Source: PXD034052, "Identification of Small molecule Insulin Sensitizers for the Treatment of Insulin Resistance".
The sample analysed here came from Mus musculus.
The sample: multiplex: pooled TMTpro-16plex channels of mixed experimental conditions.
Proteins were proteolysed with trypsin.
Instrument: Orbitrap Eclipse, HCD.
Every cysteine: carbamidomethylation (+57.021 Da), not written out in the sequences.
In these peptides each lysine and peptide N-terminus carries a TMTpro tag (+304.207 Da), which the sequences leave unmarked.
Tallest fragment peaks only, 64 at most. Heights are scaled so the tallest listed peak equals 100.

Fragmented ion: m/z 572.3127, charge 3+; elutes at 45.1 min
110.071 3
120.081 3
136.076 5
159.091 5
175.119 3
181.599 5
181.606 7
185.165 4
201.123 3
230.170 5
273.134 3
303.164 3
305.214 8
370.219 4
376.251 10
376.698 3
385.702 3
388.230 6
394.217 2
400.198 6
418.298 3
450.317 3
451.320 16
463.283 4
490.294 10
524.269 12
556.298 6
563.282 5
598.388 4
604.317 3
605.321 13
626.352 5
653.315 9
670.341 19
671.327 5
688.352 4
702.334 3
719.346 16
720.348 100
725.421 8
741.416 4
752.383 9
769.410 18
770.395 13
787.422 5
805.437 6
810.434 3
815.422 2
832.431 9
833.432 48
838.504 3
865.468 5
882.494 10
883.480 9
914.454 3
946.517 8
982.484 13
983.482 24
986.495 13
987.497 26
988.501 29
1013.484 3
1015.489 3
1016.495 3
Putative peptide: no reliable match